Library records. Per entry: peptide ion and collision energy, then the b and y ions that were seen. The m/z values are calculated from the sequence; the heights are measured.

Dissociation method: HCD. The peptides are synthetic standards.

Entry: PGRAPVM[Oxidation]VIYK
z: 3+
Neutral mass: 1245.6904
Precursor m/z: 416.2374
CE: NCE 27
#MZ	Relative intensity	annotation
147.11	36	y1
155.08	1	b2
156.09	1	b3++
191.61	8	b4++
212.13	1	y3++
240.14	35	b5++
261.67	2	y4++
289.67	33	b6++
310.18	49	y2
311.18	12	b3
335.19	3	y5++
363.19	100	b7++
382.22	12	b4
384.72	2	y6++
412.73	73	b8++
423.26	30	y3
433.25	2	y7++
468.76	1	y8++
469.27	12	b9++
479.27	2	b5
546.82	3	y9++
550.80	2	b10++
575.33	58	y10++
578.34	26	b6
669.36	19	y5
725.38	13	b7
768.43	2	y6
824.44	15	b8
865.49	1	y7
936.52	1	y8
937.53	6	b9

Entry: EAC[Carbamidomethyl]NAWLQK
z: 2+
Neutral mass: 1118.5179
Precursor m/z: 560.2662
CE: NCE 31
#MZ	Relative intensity	annotation
147.11	71	y1
201.09	16	b2
275.17	79	y2
361.12	14	b3
388.26	100	y3
460.23	23	y7++
546.20	8	b5
574.33	86	y4
645.37	63	y5
732.28	3	b6
759.41	69	y6
845.36	2	b7
919.45	53	y7
990.48	6	y8

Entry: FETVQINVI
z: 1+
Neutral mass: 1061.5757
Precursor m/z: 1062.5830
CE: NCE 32
#MZ	Relative intensity	annotation
231.17	8	y2
277.12	93	b2
378.17	100	b3
477.23	23	b4
605.29	27	b5
718.38	17	b6
931.49	17	b8

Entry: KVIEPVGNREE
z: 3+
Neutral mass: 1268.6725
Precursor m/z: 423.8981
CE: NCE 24
#MZ	Relative intensity	annotation
148.06	2	y1
228.17	1	b2
235.65	1	b4++
274.13	1	y4++
277.10	1	y2
284.18	5	b5++
302.64	3	y5++
333.71	1	b6++
341.25	3	b3
352.17	1	y6++
362.22	1	b7++
400.70	7	y7++
433.20	2	y3
465.22	1	y8++
470.30	43	b4
497.30	1	b9++
547.25	7	y4
561.82	1	b10++
567.35	36	b5
604.27	100	y5
666.42	2	b6
703.34	5	y6
723.44	1	b7
800.39	1	y7

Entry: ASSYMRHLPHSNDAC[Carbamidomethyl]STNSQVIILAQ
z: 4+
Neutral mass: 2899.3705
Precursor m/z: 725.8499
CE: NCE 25
#MZ	Relative intensity	annotation
147.08	100	y1
218.11	60	y2
331.20	23	y3
444.28	10	y4
557.37	11	y5
576.58	3	b15+++
656.43	8	y6
677.29	4	b18+++
706.30	36	b19+++
748.99	37	b20+++
782.01	99	b21+++
784.36	19	b14++
819.71	50	b22+++
857.40	21	b23+++
864.37	15	b15++
895.10	9	b24+++
907.89	14	b16++
918.77	4	b25+++
958.41	13	b17++
1015.43	18	b18++
1058.95	10	b19++
1122.98	22	b20++
1172.51	33	b21++
1229.06	33	b22++
1285.60	13	b23++

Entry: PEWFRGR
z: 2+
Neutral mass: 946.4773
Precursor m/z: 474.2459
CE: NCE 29
#MZ	Relative intensity	annotation
175.12	21	y1
227.10	37	b2
232.14	12	y2
361.20	100	y5++
388.24	3	y3
413.18	3	b3
425.72	12	y6++
535.31	11	y4
721.39	14	y5
773.37	4	b6
850.43	8	y6

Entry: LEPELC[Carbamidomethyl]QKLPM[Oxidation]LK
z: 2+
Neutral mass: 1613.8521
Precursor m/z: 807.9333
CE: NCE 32
#MZ	Relative intensity	annotation
147.11	4	y1
243.13	11	b2
260.20	5	y2
340.19	12	b3
407.23	2	y3
469.23	3	b4
504.29	36	y4
517.28	3	y8++
573.82	10	y9++
582.31	2	b5
617.37	10	y5
638.34	4	y10++
686.87	100	y11++
745.46	7	y6
751.39	3	y12++
873.52	5	y7
998.50	2	b8
1033.55	11	y8
1111.58	6	b9
1146.64	7	y9
1275.68	1	y10
1355.67	1	b11
1372.73	8	y11

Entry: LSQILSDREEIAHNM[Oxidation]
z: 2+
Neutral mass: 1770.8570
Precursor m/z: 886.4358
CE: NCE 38
#MZ	Relative intensity	annotation
166.05	19	y1
201.12	11	b2
280.10	49	y2
329.18	51	b3
417.16	43	y3
442.27	18	b4
488.19	11	y4
555.35	5	b5
586.30	7	b10++
746.89	6	b13++
913.51	8	b8
1042.55	8	b9
1171.60	89	b10
1217.52	5	y10
1284.68	32	b11
1330.61	8	y11
1355.72	100	b12
1492.78	11	b13

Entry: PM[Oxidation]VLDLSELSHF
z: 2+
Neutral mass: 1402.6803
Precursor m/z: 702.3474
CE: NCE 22
#MZ	Relative intensity	annotation
166.09	81	y1
245.10	100	b2
303.15	34	y2
344.16	63	b3
390.18	31	y3
457.25	32	b4
503.26	26	y4
572.27	43	b5
619.81	76	b11++
632.30	11	y5
653.82	20	y11++
685.36	25	b6
719.34	47	y6
772.39	7	b7
832.42	31	y7
947.45	44	y8
1014.52	10	b9
1060.53	47	y9
1101.55	11	b10
1159.60	68	y10
1306.63	10	y11

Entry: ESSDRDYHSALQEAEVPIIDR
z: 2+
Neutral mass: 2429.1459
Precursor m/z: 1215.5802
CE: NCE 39
#MZ	Relative intensity	annotation
175.12	100	y1
290.15	11	y2
403.23	7	y3
516.31	3	y4
574.73	8	b10++
575.24	10	b5
613.37	44	y5
631.28	5	b11++
690.27	23	b6
695.31	9	b12++
712.44	31	y6
759.83	9	b13++
795.34	14	b14++
841.48	5	y7
853.33	4	b7
859.87	12	b15++
912.51	21	y8
990.39	7	b8
1006.51	28	y17++
1041.56	9	y9
1077.42	5	b9
1107.54	3	y19++
1151.06	11	y20++
1169.62	11	y10
1261.54	5	b11
1282.70	12	y11
1353.74	13	y12
1440.77	17	y13
1577.83	4	y14
1718.73	8	b15
1740.89	10	y15
1855.92	3	y16

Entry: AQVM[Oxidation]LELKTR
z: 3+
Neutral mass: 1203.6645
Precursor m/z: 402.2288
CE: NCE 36
#MZ	Relative intensity	annotation
175.12	36	y1
200.10	33	b2
202.63	2	y3++
259.18	12	y4++
276.17	41	y2
299.17	3	b3
323.70	4	y5++
380.24	17	y6++
404.26	55	y3
446.21	1	b4
453.76	16	y7++
503.29	1	y8++
517.35	94	y4
646.39	89	y5
759.47	100	y6
906.51	6	y7

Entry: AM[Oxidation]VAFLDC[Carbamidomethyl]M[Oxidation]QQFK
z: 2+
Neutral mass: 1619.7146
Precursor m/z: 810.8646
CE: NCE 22
#MZ	Relative intensity	annotation
147.11	14	y1
219.08	70	b2
294.18	23	y2
318.15	82	b3
389.19	72	b4
422.24	11	y3
536.25	44	b5
543.24	1	y8++
550.30	10	y4
616.78	8	y9++
649.34	38	b6
652.29	7	y10++
697.33	8	y5
701.83	35	y11++
764.36	13	b7
775.35	5	y12++
857.36	30	y6
924.40	3	b8
972.39	90	y7
1071.43	4	b9
1085.48	79	y8
1199.49	6	b10
1232.54	100	y9
1303.58	65	y10
1327.55	12	b11
1402.65	38	y11
1474.62	9	b12

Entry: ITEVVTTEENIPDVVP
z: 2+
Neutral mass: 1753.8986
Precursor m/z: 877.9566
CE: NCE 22
#MZ	Relative intensity	annotation
116.07	34	y1
215.14	31	y2
443.25	12	b4
526.29	25	y5
542.32	28	b5
1116.54	18	b10
1229.63	100	b11